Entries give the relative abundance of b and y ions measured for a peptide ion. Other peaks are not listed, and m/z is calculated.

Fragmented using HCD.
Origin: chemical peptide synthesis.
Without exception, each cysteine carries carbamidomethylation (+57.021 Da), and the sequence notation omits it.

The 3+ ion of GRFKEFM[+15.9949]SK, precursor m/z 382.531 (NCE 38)
147.113	38.7 y_1,
214.130	100.0 b_2,
234.145	48.4 y_2,
245.150	4.3 b_4++,
309.672	21.5 b_5++,
361.198	26.9 b_3,
381.180	16.1 y_3,
383.206	8.6 b_6++,
489.293	48.4 b_4,
528.249	10.8 y_4,
618.336	23.7 b_5,
657.291	2.1 y_5

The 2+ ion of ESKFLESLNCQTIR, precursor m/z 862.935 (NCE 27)
175.119	27.3 y_1,
288.203	18.2 y_2,
345.177	18.2 b_3,
389.251	18.2 y_3,
492.245	27.3 b_4,
605.329	36.4 b_5,
677.340	18.2 y_5,
734.372	18.2 b_6,
754.898	36.4 y_12++,
791.383	45.5 y_6,
798.414	18.2 y_13++,
904.467	27.3 y_7,
934.488	9.1 b_8,
991.499	81.8 y_8,
1120.542	100.0 y_9,
1233.626	81.8 y_10,
1380.694	54.5 y_11

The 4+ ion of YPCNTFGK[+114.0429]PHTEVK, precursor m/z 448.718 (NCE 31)
147.113	25.0 y_1,
246.181	22.0 y_2,
261.123	6.0 b_2,
307.169	2.0 y_5++,
318.179	2.0 y_7+++,
355.695	18.0 y_6++,
375.224	2.0 y_3,
386.208	4.0 y_9+++,
421.154	8.0 b_3,
476.271	20.0 y_4,
476.764	14.0 y_7++,
505.275	35.0 y_8++,
535.197	15.0 b_4,
543.600	11.0 y_13+++,
578.809	20.0 y_9++,
613.330	11.0 y_5,
629.333	5.0 y_10++,
636.245	24.0 b_5,
686.354	3.0 y_11++,
710.383	100.0 y_6,
766.370	4.0 y_12++,
952.521	2.0 y_7,
1009.543	4.0 y_8

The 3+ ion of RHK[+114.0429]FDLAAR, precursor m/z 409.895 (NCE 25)
147.587	7.0 b_2++,
175.119	14.0 y_1,
215.642	2.0 y_4++,
246.156	14.0 y_2,
268.656	31.0 b_3++,
294.167	42.0 b_2,
317.193	56.0 y_3,
342.190	28.0 b_4++,
346.690	4.0 y_6++,
399.704	60.0 b_5++,
430.277	79.0 y_4,
456.246	18.0 b_6++,
467.759	31.0 y_7++,
491.764	7.0 b_7++,
527.283	4.0 b_8++,
536.305	19.0 b_3,
545.304	100.0 y_5,
683.374	2.0 b_4,
692.373	52.0 y_6,
934.510	7.0 y_7

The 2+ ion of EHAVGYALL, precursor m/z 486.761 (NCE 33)
132.102	63.0 y_1,
245.186	27.0 y_2,
267.109	30.0 b_2,
338.146	47.0 b_3,
437.214	21.0 b_4,
494.236	21.0 b_5,
657.299	65.0 b_6,
728.336	100.0 b_7,
841.420	11.0 b_8

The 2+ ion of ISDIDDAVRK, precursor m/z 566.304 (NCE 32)
201.123	47.0 b_2,
316.150	54.0 b_3,
408.732	23.0 y_7++,
466.246	40.0 y_8++,
473.319	26.0 y_4,
509.762	96.0 y_9++,
588.346	50.0 y_5,
703.373	100.0 y_6,
816.457	38.0 y_7,
931.484	76.0 y_8,
1018.516	95.0 y_9

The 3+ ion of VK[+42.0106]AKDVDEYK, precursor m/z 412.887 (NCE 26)
147.113	12.0 y_1,
270.181	15.0 b_2,
292.674	8.0 b_5++,
310.176	27.0 y_2,
341.218	4.0 b_3,
342.208	2.0 b_6++,
399.721	5.0 b_7++,
439.219	8.0 y_3,
448.722	7.0 y_7++,
464.243	3.0 b_8++,
484.240	34.0 y_8++,
554.246	24.0 y_4,
569.293	100.0 y_9++,
584.340	10.0 b_5,
653.314	9.0 y_5,
683.409	2.0 b_6,
768.341	23.0 y_6,
798.436	3.0 b_7,
896.436	5.0 y_7,
927.478	3.0 b_8,
967.473	2.0 y_8

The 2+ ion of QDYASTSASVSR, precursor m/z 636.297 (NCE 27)
175.119	4.0 y_1,
244.093	44.0 b_2,
262.151	12.0 y_2,
361.219	7.0 y_3,
407.156	32.0 b_3,
448.251	22.0 y_4,
478.193	12.0 b_4,
514.754	3.0 y_10++,
519.289	24.0 y_5,
565.225	3.0 b_5,
606.321	54.0 y_6,
707.368	56.0 y_7,
794.400	100.0 y_8,
865.437	56.0 y_9,
1028.501	40.0 y_10,
1143.528	10.0 y_11

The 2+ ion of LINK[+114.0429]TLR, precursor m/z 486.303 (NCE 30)
175.119	6.0 y_1,
227.175	14.0 b_2,
288.203	4.0 y_2,
316.198	2.0 y_4++,
341.218	2.0 b_3,
373.219	10.0 y_5++,
389.251	13.0 y_3,
429.761	10.0 y_6++,
583.356	1.0 b_4,
631.389	15.0 y_4,
745.432	100.0 y_5,
858.516	14.0 y_6

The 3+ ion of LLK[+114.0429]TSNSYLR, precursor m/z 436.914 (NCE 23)
175.119	8.0 y_1,
226.137	2.0 y_3++,
227.175	23.0 b_2,
235.160	1.0 b_3++,
269.653	8.0 y_4++,
288.203	27.0 y_2,
326.674	5.0 y_5++,
329.200	2.0 b_5++,
370.190	2.0 y_6++,
386.222	5.0 b_6++,
420.714	5.0 y_7++,
429.738	4.0 b_7++,
451.266	38.0 y_3,
469.313	8.0 b_3,
511.269	2.0 b_8++,
538.298	57.0 y_4,
541.783	100.0 y_8++,
570.361	4.0 b_4,
598.325	38.0 y_9++,
652.341	19.0 y_5,
657.393	7.0 b_5,
739.373	11.0 y_6,
771.436	5.0 b_6,
840.421	8.0 y_7,
858.468	3.0 b_7

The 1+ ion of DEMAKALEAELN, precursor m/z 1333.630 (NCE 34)
245.077	65.0 b_2,
246.145	2.0 y_2,
376.117	90.0 b_3,
447.154	73.0 b_4,
575.249	20.0 b_5,
646.286	100.0 b_6,
759.371	45.0 b_7,
887.483	7.0 y_8,
888.413	30.0 b_8,
959.450	19.0 b_9,
1088.493	17.0 b_10,
1089.561	4.0 y_10,
1201.577	7.0 b_11

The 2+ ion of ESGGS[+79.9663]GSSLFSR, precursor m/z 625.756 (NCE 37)
175.119	46.0 y_1,
217.082	6.0 b_2,
262.151	51.0 y_2,
409.219	90.0 y_3,
522.303	44.0 y_4,
609.336	100.0 y_5,
696.367	73.0 y_6,
753.389	37.0 y_7